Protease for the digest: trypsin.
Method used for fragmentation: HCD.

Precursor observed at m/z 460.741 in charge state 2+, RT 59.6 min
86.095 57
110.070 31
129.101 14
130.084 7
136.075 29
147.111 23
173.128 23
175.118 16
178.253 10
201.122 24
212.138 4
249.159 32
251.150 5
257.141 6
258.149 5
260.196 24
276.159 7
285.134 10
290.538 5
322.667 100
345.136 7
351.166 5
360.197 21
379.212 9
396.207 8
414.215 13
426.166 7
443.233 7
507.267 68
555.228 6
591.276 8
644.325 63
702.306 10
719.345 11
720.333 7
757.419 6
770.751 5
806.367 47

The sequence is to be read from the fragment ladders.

With m/z 460.741 and charge 2+, the precursor has a neutral mass of 919.467 Da.

y ladder from the C-terminus, baseline water + proton = 19.018:
y1 175.118: +156.100 = R
y3 360.197: +185.079 = possibly A + N, or G + Q
y4 507.267: +147.070 = F
y5 644.325: +137.058 = H
y6 757.419: +113.094 = L/I
From the last y ion to the intact peptide (MH+): 163.06 = Y

The steps fix YLHF[185.079 Da]R, where a mass stands for residues that they leave open. Read L as L or I.

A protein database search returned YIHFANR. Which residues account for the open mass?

AN accounts for the 185.079 gap (calc. 185.080).
Whole peptide: calculated 919.466 Da, measured 919.467.

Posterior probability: 99%
Peaks accounted for: 322.667 (y5++) | 507.267 (y4) | 644.325 (y5) | 86.095 (L/I immonium) | 249.159 (a2) | 110.070 (H immonium) | 136.075 (Y immonium) | 360.197 (y3) | 175.118 (y1) | 414.215 (b3) | 285.134 (int(HF)) | 379.212 (y6++) | 396.207 (b3-H2O) | 757.419 (y6) | 257.141 (int(HF-CO)) | 251.150 (int(IH))